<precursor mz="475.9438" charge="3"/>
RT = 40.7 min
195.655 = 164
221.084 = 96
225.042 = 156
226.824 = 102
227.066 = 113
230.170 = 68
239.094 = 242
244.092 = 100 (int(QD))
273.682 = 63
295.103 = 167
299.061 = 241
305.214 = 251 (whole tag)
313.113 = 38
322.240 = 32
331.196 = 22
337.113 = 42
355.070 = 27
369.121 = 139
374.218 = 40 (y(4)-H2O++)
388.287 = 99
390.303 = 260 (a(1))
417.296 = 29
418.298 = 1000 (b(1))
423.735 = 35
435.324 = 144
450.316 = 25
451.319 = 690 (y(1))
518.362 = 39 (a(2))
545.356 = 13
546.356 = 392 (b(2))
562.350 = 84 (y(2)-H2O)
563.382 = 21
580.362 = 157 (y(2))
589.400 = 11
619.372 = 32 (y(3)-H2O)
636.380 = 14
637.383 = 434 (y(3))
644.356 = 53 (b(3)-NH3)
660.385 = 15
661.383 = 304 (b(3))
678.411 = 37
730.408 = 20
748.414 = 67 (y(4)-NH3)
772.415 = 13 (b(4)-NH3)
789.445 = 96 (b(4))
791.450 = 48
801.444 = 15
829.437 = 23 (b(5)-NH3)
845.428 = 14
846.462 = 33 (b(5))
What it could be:
1. [TMTpro]-IQDQGEK[TMTpro] (99%)
Modified residues: a TMTpro tag on the N-terminus and a TMTpro tag on K7; Calculated monoisotopic mass: 1424.8120 Da; Mass error: -1.7 ppm; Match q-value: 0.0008; Protein: PotD protein (potD, Q6MN45); Taxon: Bdellovibrio bacteriovorus; Measured neutral mass: 1424.810 Da; Order not shown by the fragments: none

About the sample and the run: This one is from Bdellovibrio bacteriovorus HD100. Recorded for this sample: strain: HD100 and K-12 MG1655; material: cell pellet; genotype: wild type; medium: Ca/HEPES buffer. Protease for the digest: trypsin. Measurements were performed with Orbitrap Fusion Lumos as the instrument.